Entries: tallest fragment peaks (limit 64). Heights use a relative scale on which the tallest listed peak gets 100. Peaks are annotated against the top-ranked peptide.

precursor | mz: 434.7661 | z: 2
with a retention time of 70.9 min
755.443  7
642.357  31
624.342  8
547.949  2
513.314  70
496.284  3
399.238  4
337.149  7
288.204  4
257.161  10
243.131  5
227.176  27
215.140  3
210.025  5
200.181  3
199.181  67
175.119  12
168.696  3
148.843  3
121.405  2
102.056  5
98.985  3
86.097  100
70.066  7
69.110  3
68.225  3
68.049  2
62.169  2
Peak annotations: 175.119 = y1 | 288.204 = y2 | 513.314 = y4 | 257.161 = y4(2+) | 642.357 = y5 | 755.443 = y6 | 227.176 = b2 | 399.238 = y3-17 | 496.284 = y4-17 | 624.342 = y5-18 | 199.181 = a2 | 70.066 = immonium P | 86.097 = immonium L/I | 102.056 = immonium E
Peptide candidates:
1. LLEPQLR | 0.99
Modifications: none; Elemental formula: C39H69N11O11; Share of listed intensity explained: 89%; Bonds covered: 5 of 6; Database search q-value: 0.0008; Measured neutral mass: 867.518 Da; Stretches of unproven order: P4-Q5

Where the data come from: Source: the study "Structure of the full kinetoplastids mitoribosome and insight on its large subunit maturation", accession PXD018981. Organisms in this study: Leishmania tarentolae and Trypanosoma cruzi cruzi. Protease for the digest: trypsin. What were the spectra measured on? Q Exactive.